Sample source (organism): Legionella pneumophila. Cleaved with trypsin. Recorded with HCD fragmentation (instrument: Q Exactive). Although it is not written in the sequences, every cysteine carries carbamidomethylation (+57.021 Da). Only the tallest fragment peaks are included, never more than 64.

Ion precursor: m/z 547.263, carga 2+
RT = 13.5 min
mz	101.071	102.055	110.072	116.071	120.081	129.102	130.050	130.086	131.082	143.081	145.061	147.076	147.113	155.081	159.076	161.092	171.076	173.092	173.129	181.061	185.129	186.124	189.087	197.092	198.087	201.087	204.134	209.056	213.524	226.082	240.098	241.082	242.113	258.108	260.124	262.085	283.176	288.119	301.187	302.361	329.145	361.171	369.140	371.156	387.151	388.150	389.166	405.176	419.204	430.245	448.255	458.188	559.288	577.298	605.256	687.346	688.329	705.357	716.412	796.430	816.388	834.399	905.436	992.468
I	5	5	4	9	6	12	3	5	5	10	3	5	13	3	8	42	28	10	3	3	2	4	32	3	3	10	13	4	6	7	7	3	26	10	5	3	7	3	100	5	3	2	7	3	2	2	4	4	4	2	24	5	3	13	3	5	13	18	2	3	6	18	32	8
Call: TSAEQEFPGK
Reliability: 99%
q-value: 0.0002
Source protein: Glycerol-3-phosphate acyltransferase (plsY, Q5ZT09)
Taxon: Legionella pneumophila
Neutral mass: 1092.511 Da
Cleavage: one end was not made by the enzyme
Assignments: 301.187: y3+; 161.092: a2+; 905.436: y8+; 189.087: b2+; 171.076: b2-H2O+; 242.113: b3-H2O+; 448.255: y4+; 834.399: y7+; 705.357: y6+; 147.113: y1+; 577.298: y5+; 688.329: y6-NH3+; 204.134: y2+; 129.102: y1-H2O+; 173.092: int AE-CO; 201.087: int AE; 258.108: int EQ; 992.468: y9+; 159.076: int SA; 283.176: y3-H2O+; 369.140: int EQE-H2O; 240.098: int EQ-H2O; 120.081: immonium F; 816.388: y7-H2O+; 131.082: int SA-CO; 102.055: immonium E; 101.071: immonium Q; 130.086: y1-NH3+; 687.346: y6-H2O+; 458.188: int AEQE; 260.124: b3+; 389.166: b4+; 405.176: int QEF; 186.124: y2-H2O+; 559.288: y5-H2O+; 329.145: int AEQ; 155.081: int PG; 371.156: b4-H2O+; 288.119: int SAE; 430.245: y4-H2O+; 361.171: a4+; 387.151: int EQE